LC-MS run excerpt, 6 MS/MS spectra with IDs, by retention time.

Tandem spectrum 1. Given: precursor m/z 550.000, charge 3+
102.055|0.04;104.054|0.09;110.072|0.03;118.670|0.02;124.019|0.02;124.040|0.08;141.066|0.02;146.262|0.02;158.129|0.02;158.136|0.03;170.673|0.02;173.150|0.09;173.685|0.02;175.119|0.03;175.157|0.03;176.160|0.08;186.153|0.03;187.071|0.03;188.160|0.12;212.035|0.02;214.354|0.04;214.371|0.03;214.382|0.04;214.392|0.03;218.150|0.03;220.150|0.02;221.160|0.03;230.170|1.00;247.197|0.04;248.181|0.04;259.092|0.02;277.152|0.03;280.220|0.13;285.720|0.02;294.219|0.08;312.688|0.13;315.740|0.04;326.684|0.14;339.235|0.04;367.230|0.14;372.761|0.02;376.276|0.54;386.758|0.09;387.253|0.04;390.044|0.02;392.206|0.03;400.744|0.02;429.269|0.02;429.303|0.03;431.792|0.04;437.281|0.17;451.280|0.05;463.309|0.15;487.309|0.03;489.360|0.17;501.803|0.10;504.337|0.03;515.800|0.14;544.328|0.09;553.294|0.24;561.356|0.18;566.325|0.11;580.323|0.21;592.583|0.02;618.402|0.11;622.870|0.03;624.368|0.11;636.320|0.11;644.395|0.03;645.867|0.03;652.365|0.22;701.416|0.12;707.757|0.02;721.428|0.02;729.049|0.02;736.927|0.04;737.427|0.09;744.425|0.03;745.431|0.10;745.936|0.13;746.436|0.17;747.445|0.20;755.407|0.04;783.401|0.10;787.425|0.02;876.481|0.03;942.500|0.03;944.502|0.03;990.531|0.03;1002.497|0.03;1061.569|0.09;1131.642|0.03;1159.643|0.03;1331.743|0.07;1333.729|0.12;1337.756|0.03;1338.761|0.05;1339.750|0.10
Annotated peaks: 376.276 is y1, 489.360 is y2, 618.402 is y3, 747.445 is y4, 876.481 is y5, 990.531 is y6, 1061.569 is y7, 294.219 is b1^2+, 386.758 is b3^2+, 451.280 is b4^2+, 515.800 is b5^2+, 1159.643 is b6, 580.323 is b6^2+, 1131.642 is a6, 544.328 is prec-17^3+, 102.055 is Imm-E, 230.170 is whole tag
Peptide candidates:
1) [+229.1629]-K[+229.1629]ANEEELK[+229.1629] - 90%

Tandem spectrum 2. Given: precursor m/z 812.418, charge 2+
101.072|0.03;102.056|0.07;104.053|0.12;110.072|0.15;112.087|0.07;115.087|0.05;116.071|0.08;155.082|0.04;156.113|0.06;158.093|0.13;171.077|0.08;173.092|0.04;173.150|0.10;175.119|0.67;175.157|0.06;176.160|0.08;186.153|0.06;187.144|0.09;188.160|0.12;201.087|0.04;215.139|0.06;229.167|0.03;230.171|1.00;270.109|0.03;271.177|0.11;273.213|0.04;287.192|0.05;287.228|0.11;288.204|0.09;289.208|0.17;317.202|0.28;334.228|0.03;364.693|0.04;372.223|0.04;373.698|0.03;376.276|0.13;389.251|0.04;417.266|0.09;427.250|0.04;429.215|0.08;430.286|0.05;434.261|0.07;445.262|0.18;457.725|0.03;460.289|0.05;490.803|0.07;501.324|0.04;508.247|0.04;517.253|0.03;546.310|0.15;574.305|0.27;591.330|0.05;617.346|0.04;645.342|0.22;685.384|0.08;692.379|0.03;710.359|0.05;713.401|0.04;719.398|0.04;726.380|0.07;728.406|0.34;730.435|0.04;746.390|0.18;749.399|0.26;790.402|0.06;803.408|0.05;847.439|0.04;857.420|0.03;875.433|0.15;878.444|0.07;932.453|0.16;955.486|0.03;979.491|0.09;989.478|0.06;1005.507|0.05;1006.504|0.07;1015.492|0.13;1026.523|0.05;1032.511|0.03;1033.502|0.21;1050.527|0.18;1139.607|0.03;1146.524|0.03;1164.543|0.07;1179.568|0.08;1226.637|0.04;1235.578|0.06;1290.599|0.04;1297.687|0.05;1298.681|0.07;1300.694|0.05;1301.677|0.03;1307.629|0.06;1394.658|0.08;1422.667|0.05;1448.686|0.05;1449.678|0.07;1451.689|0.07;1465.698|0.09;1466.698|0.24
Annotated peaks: 175.119 is y1, 288.204 is y2, 389.251 is y3, 460.289 is y4, 591.330 is y5, 692.379 is y6, 749.399 is y7, 878.444 is y8, 979.491 is y9, 1050.527 is y10, 1179.568 is y11, 1307.629 is y12, 317.202 is b1, 445.262 is b2, 574.305 is b3, 645.342 is b4, 746.390 is b5, 875.433 is b6, 932.453 is b7, 1033.502 is b8, 1164.543 is b9, 1235.578 is b10, 158.093 is y1-17, 271.177 is y2-17, 372.223 is y3-17, 1032.511 is y10-18, 517.253 is y10-17^2+, 1290.599 is y12-17, 427.250 is b2-18, 857.420 is b6-18, 1015.492 is b8-18, 1146.524 is b9-18, 289.208 is a1, 417.266 is a2, 546.310 is a3, 617.346 is a4, 847.439 is a6, 1005.507 is a8, 803.408 is prec-18^2+, 155.082 is internal AT-18, 173.092 is internal AT, 187.144 is internal TL-28, 201.087 is internal EA, 215.139 is internal TL, 101.072 is Imm-Q, 102.056 is Imm-E, 104.053 is Imm-M, 112.087 is Imm-R-17, 230.171 is whole tag
Peptide candidates:
1) [+229.1629]-SQEATEGTMATLR - 99%

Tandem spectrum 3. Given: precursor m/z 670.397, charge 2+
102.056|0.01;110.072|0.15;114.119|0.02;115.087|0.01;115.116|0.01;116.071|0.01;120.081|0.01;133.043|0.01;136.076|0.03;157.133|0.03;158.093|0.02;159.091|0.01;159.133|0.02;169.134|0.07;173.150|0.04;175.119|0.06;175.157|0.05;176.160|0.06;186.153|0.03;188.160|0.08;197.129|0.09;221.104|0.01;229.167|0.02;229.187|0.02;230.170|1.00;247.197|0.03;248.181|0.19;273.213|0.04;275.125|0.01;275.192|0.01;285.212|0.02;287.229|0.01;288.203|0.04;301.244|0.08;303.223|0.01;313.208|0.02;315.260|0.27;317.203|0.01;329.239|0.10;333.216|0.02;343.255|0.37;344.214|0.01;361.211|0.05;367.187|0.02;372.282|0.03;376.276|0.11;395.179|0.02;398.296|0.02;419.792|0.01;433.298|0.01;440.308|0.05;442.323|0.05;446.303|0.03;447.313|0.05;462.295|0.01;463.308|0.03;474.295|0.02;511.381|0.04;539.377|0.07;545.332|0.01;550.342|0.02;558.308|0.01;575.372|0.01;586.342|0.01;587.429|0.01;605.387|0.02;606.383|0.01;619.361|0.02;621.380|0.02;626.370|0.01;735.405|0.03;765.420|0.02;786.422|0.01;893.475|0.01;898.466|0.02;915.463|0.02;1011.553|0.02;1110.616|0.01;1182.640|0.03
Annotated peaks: 376.276 is y1, 447.313 is y2, 575.372 is y3, 735.405 is y4, 898.466 is y5, 1011.553 is y6, 329.239 is b1, 442.323 is b2, 605.387 is b3, 765.420 is b4, 893.475 is b5, 301.244 is a1, 133.043 is Imm-C(cam), 136.076 is Imm-Y, 230.170 is whole tag
Peptide candidates:
1) [+229.1629]-VLYC[+57.0215]QAK[+229.1629] - 90%

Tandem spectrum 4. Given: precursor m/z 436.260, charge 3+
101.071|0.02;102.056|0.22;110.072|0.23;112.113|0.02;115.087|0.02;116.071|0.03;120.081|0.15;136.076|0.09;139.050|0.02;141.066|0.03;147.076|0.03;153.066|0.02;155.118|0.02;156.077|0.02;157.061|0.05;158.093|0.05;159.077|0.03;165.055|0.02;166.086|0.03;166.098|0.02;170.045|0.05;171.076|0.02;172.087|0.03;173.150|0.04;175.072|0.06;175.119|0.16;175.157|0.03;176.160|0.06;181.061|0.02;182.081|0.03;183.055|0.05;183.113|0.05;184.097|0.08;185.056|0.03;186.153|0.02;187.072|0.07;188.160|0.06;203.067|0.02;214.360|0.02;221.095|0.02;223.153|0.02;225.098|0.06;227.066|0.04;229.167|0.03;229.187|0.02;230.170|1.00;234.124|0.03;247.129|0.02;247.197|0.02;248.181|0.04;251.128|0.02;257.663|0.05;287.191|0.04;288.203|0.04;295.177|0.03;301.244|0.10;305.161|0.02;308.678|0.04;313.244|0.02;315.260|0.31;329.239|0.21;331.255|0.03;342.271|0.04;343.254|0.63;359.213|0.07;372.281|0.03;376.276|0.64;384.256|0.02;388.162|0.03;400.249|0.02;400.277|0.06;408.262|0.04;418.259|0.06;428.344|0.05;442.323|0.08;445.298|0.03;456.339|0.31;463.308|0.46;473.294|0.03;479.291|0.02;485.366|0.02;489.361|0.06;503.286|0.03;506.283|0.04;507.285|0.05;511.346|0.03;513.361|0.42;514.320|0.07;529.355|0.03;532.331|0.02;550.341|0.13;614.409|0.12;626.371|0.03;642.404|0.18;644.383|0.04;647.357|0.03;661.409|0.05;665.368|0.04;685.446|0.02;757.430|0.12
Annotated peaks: 376.276 is y1, 463.308 is y2, 550.341 is y3, 665.368 is y4, 343.254 is b1, 456.339 is b2, 513.361 is b3, 642.404 is b4, 757.430 is b5, 445.298 is y2-18, 223.153 is y2-18^2+, 532.331 is y3-18, 647.357 is y4-18, 315.260 is a1, 428.344 is a2, 485.366 is a3, 614.409 is a4, 147.076 is internal SS-28, 157.061 is internal SS-18, 159.077 is internal GE-28, 175.072 is internal SS, 185.056 is internal DS-18, 187.072 is internal GE, 203.067 is internal DS, 102.056 is Imm-E, 230.170 is whole tag
Peptide candidates:
1) [+229.1629]-ILGEDSSK[+229.1629] - 99%

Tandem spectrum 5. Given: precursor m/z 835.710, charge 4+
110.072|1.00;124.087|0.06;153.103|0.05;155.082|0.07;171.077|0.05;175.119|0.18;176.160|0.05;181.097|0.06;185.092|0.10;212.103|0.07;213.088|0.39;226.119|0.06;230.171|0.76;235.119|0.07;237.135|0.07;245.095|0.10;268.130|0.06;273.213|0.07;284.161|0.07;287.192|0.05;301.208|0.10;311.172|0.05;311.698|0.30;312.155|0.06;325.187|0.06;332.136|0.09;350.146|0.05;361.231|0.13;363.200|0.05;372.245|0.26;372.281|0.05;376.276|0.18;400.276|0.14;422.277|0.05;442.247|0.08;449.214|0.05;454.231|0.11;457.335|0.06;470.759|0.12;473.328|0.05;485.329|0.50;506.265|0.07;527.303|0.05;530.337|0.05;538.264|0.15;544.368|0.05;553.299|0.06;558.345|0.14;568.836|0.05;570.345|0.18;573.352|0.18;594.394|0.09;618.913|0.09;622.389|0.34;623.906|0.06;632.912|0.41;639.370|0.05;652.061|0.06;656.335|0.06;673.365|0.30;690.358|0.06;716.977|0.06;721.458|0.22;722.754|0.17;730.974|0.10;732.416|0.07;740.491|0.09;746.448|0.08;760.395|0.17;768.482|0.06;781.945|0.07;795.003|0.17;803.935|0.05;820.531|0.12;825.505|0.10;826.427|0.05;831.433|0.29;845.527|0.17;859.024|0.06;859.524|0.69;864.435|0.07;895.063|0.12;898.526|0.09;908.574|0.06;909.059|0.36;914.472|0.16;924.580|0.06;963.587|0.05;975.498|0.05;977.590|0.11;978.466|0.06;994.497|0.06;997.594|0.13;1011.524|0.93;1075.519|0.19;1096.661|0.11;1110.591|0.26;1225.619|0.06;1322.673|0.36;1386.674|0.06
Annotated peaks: 175.119 is y1, 363.200 is y3, 673.365 is y6, 760.395 is y7, 831.433 is y8, 978.466 is y9, 1075.519 is y10, 538.264 is y10^2+, 1386.674 is y13, 301.208 is b1, 372.245 is b2, 485.329 is b3, 622.389 is b4, 311.698 is b4^2+, 721.458 is b5, 361.231 is b5^2+, 820.531 is b6, 632.912 is b8^2+, 422.277 is b8^3+, 730.974 is b10^2+, 795.003 is b11^2+, 530.337 is b11^3+, 859.524 is b12^2+, 573.352 is b12^3+, 909.059 is b13^2+, 977.590 is b14^2+, 652.061 is b14^3+, 722.754 is b16^3+, 656.335 is y6-17, 914.472 is y9-64, 1011.524 is y10-64, 506.265 is y10-64^2+, 1110.591 is y11-64, 1225.619 is y12-64, 1322.673 is y13-64, 623.906 is b8-18^2+, 273.213 is a1, 457.335 is a3, 594.394 is a4, 185.092 is internal SP, 212.103 is internal PN, 213.088 is internal PD, 235.119 is internal HP, 237.135 is internal HV, 245.095 is internal PM[+15.9949], 311.172 is internal PNV, 312.155 is internal PDV, 325.187 is internal PVQ, 350.146 is internal HPD, 449.214 is internal VHPD, 454.231 is internal PVQE, 544.368 is internal VSK[+229.1629], 553.299 is internal PVQEV, 690.358 is internal PVQEVH, 110.072 is Imm-H, 230.171 is whole tag
Peptide candidates:
1) [+229.1629]-AALHVVSK[+229.1629]PVQEVHPDVPM[+15.9949]ASPNVSTR - 90%

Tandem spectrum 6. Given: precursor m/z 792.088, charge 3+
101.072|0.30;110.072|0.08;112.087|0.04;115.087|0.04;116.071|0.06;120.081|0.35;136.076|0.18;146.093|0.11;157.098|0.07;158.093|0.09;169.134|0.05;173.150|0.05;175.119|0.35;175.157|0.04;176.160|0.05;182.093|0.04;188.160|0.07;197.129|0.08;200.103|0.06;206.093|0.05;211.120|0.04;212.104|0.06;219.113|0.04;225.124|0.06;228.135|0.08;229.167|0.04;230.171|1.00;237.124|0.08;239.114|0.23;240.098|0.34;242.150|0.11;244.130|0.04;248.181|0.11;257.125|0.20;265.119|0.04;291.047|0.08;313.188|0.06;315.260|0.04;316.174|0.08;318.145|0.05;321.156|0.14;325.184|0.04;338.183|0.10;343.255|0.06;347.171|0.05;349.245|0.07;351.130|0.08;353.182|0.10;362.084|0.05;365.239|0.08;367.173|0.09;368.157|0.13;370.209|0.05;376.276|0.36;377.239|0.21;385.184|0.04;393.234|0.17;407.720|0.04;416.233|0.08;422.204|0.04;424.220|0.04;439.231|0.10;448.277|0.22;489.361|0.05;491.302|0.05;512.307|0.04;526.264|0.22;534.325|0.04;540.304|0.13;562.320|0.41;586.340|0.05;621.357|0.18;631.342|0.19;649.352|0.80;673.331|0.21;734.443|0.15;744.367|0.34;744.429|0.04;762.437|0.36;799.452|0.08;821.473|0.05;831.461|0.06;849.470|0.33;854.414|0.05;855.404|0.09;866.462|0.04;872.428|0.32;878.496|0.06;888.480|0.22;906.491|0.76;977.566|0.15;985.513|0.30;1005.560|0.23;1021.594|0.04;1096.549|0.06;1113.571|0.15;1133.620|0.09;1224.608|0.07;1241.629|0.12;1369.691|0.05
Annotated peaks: 175.119 is y1, 338.183 is y2, 439.231 is y3, 526.264 is y4, 673.331 is y5, 744.367 is y6, 872.428 is y7, 985.513 is y8, 1113.571 is y9, 1241.629 is y10, 1369.691 is y11, 377.239 is b1, 448.277 is b2, 562.320 is b3, 649.352 is b4, 762.437 is b5, 849.470 is b6, 906.491 is b7, 1005.560 is b8, 1133.620 is b9, 158.093 is y1-17, 321.156 is y2-17, 422.204 is y3-17, 854.414 is y7-18, 855.404 is y7-17, 1096.549 is y9-17, 1224.608 is y10-17, 631.342 is b4-18, 744.429 is b5-18, 831.461 is b6-18, 888.480 is b7-18, 349.245 is a1, 534.325 is a3, 621.357 is a4, 734.443 is a5, 821.473 is a6, 878.496 is a7, 977.566 is a8, 157.098 is internal GV, 200.103 is internal QA, 219.113 is internal AF, 228.135 is internal VQ, 237.124 is internal TY-28, 242.150 is internal QL, 244.130 is internal SGV, 257.125 is internal QQ, 265.119 is internal TY, 313.188 is internal LQA, 347.171 is internal QAF, 370.209 is internal QQL, 385.184 is internal QQQ, 101.072 is Imm-Q, 112.087 is Imm-R-17, 120.081 is Imm-F, 136.076 is Imm-Y, 230.171 is whole tag
Peptide candidates:
1) [+229.1629]-FANSLSGVQQQLQAFSTYR - 99%

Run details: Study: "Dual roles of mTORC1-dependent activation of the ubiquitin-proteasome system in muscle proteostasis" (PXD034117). The biological material was derived from Mus musculus. Sample details: material: skeletal muscle. Digestion of the proteins employed trypsin. Mass spectrometer used: Q Exactive HF.